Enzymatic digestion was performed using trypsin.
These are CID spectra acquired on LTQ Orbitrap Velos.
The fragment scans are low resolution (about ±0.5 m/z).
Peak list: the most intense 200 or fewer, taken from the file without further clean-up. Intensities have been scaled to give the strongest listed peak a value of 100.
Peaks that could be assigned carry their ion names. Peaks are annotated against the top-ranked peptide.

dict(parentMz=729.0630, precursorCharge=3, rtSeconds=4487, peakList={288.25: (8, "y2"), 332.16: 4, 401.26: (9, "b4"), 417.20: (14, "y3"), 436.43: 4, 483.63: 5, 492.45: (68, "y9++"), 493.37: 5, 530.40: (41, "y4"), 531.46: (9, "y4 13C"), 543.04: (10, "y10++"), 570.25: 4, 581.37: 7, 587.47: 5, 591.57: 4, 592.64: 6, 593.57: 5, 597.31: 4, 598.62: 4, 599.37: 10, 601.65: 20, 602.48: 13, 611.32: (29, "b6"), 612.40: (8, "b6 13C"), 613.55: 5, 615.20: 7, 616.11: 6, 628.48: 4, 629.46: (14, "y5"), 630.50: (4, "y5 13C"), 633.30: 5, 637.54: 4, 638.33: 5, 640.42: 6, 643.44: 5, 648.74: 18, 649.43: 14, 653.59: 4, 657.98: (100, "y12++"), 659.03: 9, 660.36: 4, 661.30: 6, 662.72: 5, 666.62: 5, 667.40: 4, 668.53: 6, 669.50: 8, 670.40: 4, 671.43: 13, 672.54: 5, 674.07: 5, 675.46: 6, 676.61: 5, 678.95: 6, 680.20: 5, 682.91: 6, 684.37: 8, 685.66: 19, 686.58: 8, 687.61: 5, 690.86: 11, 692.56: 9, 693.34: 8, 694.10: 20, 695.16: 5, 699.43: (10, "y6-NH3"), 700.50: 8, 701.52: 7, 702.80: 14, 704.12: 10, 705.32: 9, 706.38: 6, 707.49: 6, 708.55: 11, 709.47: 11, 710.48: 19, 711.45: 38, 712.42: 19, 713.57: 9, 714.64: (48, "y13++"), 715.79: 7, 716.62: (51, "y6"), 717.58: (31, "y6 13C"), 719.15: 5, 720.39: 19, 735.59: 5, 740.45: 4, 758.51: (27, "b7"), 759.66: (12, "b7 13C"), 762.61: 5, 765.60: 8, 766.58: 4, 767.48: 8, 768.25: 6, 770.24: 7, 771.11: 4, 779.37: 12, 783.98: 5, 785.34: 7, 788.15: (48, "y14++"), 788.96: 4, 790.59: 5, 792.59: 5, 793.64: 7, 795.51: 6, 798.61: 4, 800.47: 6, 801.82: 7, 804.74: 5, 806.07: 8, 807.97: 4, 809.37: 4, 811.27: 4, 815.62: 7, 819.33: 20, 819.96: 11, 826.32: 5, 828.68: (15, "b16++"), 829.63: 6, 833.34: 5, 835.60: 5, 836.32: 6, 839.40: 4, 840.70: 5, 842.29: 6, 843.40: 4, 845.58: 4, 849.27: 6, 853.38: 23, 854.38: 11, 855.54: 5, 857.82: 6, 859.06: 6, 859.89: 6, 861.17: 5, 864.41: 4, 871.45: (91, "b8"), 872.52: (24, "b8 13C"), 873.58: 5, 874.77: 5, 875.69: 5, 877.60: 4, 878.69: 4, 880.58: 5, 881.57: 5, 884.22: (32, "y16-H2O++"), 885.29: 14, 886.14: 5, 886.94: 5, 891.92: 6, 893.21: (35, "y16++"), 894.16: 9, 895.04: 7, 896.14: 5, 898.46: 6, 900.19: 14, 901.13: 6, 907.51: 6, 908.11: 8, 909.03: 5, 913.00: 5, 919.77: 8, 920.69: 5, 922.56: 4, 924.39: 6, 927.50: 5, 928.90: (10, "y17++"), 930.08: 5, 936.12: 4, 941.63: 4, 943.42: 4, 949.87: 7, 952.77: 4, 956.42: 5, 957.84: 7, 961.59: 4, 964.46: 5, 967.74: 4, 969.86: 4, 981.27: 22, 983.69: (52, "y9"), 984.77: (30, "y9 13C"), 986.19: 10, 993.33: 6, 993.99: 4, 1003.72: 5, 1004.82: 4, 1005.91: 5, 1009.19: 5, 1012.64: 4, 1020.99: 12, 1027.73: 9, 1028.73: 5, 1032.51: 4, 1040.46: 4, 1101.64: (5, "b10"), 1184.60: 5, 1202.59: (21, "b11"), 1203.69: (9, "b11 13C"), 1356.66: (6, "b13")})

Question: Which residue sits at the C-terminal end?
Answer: R (arginine).

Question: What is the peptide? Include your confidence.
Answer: LSEAPIFIDDTPGISVLELR
Probability: 99%

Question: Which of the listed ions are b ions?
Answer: b4, b6, b7, b8, b10, b11, b13 and b16.

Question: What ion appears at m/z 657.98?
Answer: The ion observed at m/z 657.98 is y12++. It represents the last 12 residues (DDTPGISVLELR), charge 2+.

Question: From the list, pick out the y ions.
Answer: y2, y3, y4, y5, y6, y9, y10, y12, y13, y14, y16 and y17.

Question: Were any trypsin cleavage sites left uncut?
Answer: No missed sites.